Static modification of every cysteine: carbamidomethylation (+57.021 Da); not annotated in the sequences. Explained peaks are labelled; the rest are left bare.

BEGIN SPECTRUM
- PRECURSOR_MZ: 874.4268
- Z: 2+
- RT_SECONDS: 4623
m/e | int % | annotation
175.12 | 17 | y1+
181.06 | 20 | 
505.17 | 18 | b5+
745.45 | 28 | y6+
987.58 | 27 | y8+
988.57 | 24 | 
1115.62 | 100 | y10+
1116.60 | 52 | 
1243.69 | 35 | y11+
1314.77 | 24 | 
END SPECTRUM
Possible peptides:
#1 GSECAQGAIEMVNLIR - 0.90
Modifications: only the fixed ones | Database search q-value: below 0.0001 | From protein: 6,7-dimethyl-8-ribityllumazine synthase (ribH, Q04MR3) | Protein positions: 136-151 | Taxon: Streptococcus pneumoniae | Residues the ladder does not order: G1-A5, G7-A8, I9-E10, M11-I15

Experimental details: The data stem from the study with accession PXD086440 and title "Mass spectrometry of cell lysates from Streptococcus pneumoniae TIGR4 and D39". Species in the dataset: Streptococcus pneumoniae TIGR4 and Streptococcus pneumoniae D39. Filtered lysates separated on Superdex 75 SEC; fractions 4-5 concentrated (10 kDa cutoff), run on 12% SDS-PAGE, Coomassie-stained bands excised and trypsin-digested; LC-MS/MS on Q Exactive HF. The sample: strain: TIGR4; genotype: wild type; material: cell lysate; extract: size-exclusion fractions 4-5, >10 kDa, SDS-PAGE band. For digestion, trypsin was used. Mass spectrometer: Q Exactive HF.